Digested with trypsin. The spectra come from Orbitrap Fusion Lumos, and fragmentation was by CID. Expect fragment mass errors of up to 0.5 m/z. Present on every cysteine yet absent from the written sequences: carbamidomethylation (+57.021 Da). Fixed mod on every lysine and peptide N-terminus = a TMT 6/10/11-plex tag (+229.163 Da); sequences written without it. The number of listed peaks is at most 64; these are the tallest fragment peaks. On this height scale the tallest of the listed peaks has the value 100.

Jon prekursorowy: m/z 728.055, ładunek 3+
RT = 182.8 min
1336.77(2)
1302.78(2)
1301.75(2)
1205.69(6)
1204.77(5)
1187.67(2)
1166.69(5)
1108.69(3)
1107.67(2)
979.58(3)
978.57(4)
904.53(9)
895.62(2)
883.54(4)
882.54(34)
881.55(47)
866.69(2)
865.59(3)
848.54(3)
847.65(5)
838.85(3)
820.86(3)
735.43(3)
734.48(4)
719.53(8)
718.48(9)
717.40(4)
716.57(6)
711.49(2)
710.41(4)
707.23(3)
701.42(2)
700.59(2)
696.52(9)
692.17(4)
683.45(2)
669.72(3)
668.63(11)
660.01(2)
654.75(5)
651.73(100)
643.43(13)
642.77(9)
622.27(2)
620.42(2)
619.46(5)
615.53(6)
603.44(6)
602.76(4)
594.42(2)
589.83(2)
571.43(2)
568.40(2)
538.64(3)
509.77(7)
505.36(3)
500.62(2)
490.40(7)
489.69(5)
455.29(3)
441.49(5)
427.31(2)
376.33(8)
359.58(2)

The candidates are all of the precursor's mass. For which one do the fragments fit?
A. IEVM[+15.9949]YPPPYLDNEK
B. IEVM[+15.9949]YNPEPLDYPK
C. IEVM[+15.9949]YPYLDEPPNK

Candidate A, IEVM[+15.9949]YPPPYLDNEK. The b and y ion matches total 14 for A, 8 for B and 10 for C.

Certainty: firm, 99%
What each peak is: 376.33: y1+ | 505.36: y2+ | 619.46: y3+ | 734.48: y4+ | 847.65: y5+ | 1107.67: y7+ | 1204.77: y8+ | 1301.75: y9+ | 651.73: y9++ | 571.43: b3+ | 718.48: b4+ | 881.55: b5+ | 978.57: b6+ | 668.63: b9++ | 642.77: y9-H2O++ or y9-NH3++ | 620.42: y3+ isotope | 735.43: y4+ isotope | 848.54: y5+ isotope | 882.54: b5+ isotope | 1302.78: y9+ isotope